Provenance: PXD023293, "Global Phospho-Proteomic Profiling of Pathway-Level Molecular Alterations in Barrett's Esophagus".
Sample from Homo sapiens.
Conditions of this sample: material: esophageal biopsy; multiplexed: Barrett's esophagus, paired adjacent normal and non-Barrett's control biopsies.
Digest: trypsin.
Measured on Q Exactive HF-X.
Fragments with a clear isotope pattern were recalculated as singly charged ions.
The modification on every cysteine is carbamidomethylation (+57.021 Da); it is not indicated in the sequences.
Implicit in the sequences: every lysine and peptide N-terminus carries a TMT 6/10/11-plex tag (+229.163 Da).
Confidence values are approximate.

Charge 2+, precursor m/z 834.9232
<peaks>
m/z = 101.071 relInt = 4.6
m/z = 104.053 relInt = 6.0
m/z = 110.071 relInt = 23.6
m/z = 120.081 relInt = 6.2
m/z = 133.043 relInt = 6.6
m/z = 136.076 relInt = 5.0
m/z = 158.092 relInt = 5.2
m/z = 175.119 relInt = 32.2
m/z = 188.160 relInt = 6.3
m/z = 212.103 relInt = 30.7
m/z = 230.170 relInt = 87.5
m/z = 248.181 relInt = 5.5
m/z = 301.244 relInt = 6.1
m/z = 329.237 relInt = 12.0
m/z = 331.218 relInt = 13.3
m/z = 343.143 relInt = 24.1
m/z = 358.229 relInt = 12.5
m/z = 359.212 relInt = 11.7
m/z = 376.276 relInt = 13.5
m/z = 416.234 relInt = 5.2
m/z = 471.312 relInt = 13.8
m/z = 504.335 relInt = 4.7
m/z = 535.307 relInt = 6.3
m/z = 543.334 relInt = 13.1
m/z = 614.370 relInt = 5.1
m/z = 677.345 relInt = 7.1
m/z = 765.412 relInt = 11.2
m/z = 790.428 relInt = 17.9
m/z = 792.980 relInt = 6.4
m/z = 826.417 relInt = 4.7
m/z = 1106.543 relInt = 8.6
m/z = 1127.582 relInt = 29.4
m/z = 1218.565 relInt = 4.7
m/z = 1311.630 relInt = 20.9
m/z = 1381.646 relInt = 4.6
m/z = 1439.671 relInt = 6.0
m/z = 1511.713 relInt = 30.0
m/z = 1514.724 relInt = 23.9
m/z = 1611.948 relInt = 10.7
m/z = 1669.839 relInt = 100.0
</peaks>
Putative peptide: EGFGGLMCSAAAIR
Reliability: 99%
Alternatives: none
Mods: only the fixed ones
Elemental formula: C68[13C]4H118N19[15N]O21S2
Precursor mass error: -0.5 ppm
Intensity explained: 34%
Neutral mass: 1667.832 Da
Fragment ions:
<peaks>
m/z = 101.071 relInt = 4.6 ion = ?
m/z = 104.053 relInt = 6.0 ion = imm M
m/z = 110.071 relInt = 23.6 ion = ?
m/z = 120.081 relInt = 6.2 ion = imm F
m/z = 133.043 relInt = 6.6 ion = imm C(cam)
m/z = 136.076 relInt = 5.0 ion = ?
m/z = 158.092 relInt = 5.2 ion = y1-NH3
m/z = 175.119 relInt = 32.2 ion = y1
m/z = 188.160 relInt = 6.3 ion = ?
m/z = 212.103 relInt = 30.7 ion = ?
m/z = 230.170 relInt = 87.5 ion = whole tag
m/z = 248.181 relInt = 5.5 ion = ?
m/z = 301.244 relInt = 6.1 ion = ?
m/z = 329.237 relInt = 12.0 ion = ?
m/z = 331.218 relInt = 13.3 ion = a1
m/z = 343.143 relInt = 24.1 ion = ?
m/z = 358.229 relInt = 12.5 ion = ?
m/z = 359.212 relInt = 11.7 ion = b1
m/z = 376.276 relInt = 13.5 ion = ?
m/z = 416.234 relInt = 5.2 ion = b2
m/z = 471.312 relInt = 13.8 ion = ?
m/z = 504.335 relInt = 4.7 ion = ?
m/z = 535.307 relInt = 6.3 ion = a3
m/z = 543.334 relInt = 13.1 ion = ?
m/z = 614.370 relInt = 5.1 ion = ?
m/z = 677.345 relInt = 7.1 ion = b5
m/z = 765.412 relInt = 11.2 ion = ?
m/z = 790.428 relInt = 17.9 ion = b6
m/z = 792.980 relInt = 6.4 ion = ?
m/z = 826.417 relInt = 4.7 ion = p-NH3++
m/z = 1106.543 relInt = 8.6 ion = y11
m/z = 1127.582 relInt = 29.4 ion = ?
m/z = 1218.565 relInt = 4.7 ion = ?
m/z = 1311.630 relInt = 20.9 ion = ?
m/z = 1381.646 relInt = 4.6 ion = b12
m/z = 1439.671 relInt = 6.0 ion = ?
m/z = 1511.713 relInt = 30.0 ion = ?
m/z = 1514.724 relInt = 23.9 ion = ?
m/z = 1611.948 relInt = 10.7 ion = ?
m/z = 1669.839 relInt = 100.0 ion = ?
</peaks>